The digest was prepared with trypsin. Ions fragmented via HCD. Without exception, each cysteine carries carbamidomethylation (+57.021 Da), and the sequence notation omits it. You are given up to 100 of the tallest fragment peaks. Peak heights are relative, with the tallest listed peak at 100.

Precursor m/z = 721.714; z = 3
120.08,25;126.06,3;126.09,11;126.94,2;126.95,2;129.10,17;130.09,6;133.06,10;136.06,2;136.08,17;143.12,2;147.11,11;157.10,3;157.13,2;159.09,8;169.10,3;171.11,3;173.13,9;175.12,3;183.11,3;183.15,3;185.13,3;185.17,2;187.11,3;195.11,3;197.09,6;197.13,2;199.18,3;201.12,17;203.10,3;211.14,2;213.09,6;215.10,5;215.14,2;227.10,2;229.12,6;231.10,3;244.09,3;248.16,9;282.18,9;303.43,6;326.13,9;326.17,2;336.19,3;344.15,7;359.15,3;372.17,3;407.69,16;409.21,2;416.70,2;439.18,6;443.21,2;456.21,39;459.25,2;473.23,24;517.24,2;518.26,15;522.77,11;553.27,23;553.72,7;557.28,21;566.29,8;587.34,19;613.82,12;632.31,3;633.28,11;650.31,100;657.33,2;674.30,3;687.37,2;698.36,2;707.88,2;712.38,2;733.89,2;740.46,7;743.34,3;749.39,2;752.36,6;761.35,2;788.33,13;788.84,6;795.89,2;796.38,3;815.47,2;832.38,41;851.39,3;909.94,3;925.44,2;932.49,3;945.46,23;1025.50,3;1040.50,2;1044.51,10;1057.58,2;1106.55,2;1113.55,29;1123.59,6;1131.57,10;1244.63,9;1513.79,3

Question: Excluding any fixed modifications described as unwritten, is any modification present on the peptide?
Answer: Modifications to report: none.

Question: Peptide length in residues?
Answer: Length: 21 residues.

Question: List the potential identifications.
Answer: RSEDSVSAIVSIIGVPPPPEN
Confidence: 0.99

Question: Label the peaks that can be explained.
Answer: 129.10 (int GV-CO); 133.06 (y1+); 143.12 (int IG-CO); 157.10 (int GV); 157.13 (int AI-CO); 169.10 (int SV-H2O); 171.11 (int IG); 173.13 (int SI-CO); 183.11 (int SI-H2O); 185.13 (int AI); 187.11 (int SV); 195.11 (int PP); 197.13 (int VP); 201.12 (int SI); 227.10 (int PE); 244.09 (y2-H2O+); 359.15 (y3+); 372.17 (b7-H2O++); 407.69 (b8-H2O++); 416.70 (b8++); 439.18 (y4-NH3+); 456.21 (y4+); 473.23 (b9++); 518.26 (int PPPPE); 522.77 (b10++); 553.27 (y5+); 557.28 (b11-H2O++); 566.29 (b11++); 613.82 (b12-H2O++); 632.31 (y6-H2O+); 633.28 (y6-NH3+); 650.31 (y6+); 707.88 (b14++); 743.34 (b7-H2O+); 749.39 (y7+); 761.35 (b7+); 832.38 (b8+); 945.46 (b9+); 1113.55 (b11-H2O+); 1131.57 (b11+); 1244.63 (b12+)